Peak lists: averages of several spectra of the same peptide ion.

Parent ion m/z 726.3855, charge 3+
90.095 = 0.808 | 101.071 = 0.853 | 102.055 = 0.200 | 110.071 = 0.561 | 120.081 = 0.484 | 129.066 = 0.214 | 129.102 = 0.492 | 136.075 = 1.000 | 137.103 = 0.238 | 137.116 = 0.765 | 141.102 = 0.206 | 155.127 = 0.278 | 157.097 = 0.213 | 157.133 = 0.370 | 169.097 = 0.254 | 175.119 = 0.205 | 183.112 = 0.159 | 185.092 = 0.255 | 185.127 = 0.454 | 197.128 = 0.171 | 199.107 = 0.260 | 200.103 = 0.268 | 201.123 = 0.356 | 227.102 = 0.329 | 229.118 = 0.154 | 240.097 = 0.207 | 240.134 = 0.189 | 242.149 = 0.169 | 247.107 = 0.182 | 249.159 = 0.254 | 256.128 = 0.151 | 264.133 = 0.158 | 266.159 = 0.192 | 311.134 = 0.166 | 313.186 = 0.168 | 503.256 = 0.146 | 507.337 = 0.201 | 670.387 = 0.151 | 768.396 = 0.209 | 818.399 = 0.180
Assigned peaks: 136.075 -> immonium Y, 101.071 -> immonium Q, 137.116 -> y1-H2O, 185.127 -> b2, 157.133 -> a2, 155.127 -> y1, 768.396 -> y6, 102.055 -> immonium E, 266.159 -> y2-H2O, 313.186 -> b3
Best match: LAQYIQQVDDK(+8.01)VNQELEK(+8.01) (0.60); or something unlisted (0.40)

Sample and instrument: Taxonomy: Escherichia coli. The method of fragmentation was HCD.